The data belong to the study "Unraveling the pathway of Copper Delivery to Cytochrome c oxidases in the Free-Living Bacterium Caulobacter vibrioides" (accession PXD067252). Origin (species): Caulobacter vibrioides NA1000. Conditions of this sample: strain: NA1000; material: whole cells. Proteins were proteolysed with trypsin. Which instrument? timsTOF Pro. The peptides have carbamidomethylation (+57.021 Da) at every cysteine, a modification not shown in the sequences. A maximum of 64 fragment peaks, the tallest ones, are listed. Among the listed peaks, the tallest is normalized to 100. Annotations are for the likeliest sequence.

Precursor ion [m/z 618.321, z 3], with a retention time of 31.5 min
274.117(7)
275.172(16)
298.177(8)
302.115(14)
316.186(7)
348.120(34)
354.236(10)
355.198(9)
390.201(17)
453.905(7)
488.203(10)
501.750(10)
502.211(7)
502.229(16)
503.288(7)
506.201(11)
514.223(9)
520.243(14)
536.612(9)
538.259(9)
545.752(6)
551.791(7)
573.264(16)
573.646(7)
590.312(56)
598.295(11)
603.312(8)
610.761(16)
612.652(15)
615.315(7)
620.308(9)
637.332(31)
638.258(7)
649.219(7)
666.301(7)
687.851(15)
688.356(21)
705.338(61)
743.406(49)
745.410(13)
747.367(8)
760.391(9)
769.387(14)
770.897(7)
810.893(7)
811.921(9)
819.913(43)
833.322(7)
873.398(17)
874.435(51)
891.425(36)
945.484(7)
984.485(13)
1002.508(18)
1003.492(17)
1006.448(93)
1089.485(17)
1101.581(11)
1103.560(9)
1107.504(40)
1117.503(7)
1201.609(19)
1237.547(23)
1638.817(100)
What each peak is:
b3-H2O	298.177
b3	316.186
y9^2	501.750
parent-NH3^3	612.652
y12^2	637.332
y13^2	687.851
y13^2+i	688.356
y6	743.406
y14-H2O^2	760.391
y14^2	769.387
y15^2	819.913
y7	874.435
y8	945.484
y9-H2O	984.485
y9	1002.508
y10	1101.581
y15	1638.817
Peptide candidates:
  TLTYTATVGAMPVRDEK, 99%
Mods: none | Calculated monoisotopic mass: 1851.9400 Da | Intensity explained: 35%